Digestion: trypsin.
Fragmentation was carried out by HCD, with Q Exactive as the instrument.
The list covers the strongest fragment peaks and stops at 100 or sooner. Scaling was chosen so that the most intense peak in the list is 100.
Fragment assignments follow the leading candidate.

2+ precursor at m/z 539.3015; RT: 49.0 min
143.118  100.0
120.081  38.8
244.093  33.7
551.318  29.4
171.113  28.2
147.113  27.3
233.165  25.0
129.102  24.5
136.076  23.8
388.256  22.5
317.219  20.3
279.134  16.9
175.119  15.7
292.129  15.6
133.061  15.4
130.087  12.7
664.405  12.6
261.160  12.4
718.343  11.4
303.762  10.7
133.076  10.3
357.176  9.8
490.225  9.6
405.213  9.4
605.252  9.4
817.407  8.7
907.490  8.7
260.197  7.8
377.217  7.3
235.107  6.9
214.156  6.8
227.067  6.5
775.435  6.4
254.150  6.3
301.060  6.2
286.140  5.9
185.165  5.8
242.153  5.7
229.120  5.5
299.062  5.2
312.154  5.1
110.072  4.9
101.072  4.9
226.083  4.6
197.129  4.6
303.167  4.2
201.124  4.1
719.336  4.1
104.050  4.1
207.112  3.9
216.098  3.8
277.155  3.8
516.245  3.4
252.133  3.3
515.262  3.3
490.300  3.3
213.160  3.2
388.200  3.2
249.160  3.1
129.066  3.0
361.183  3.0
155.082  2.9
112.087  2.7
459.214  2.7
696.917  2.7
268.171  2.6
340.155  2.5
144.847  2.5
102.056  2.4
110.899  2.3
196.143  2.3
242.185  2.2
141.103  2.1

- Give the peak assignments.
  a2 143.118
int. DQ 244.093
y5 551.318
b2 171.113
y1 147.113
y1-H2O 129.102
imm. Y 136.076
y4 388.256
y3 317.219
int. YAG 292.129
y1-NH3 130.087
y6 664.405
int. LDQ 357.176
int. QIY 405.213
y8 907.490
y2 260.197
int. YA 235.107
y7-NH3 775.435
b3 286.140
int. LD 229.120
imm. Q 101.072
int. LD-CO 201.124
int. YA-CO 207.112
int. DQ-CO 216.098
int. IY 277.155
int. IY-CO 249.160
int. AG 129.066
y2-H2O 242.185

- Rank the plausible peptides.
  GLDQIYAGIK
Confidence: 99%

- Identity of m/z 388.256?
  m/z 388.256 is assigned as y4, that is, the last 4 residues (AGIK), charge 1+.

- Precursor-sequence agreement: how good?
  Against the calculated m/z of 539.3006, the error is +1.7 ppm.

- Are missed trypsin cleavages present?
  There are none.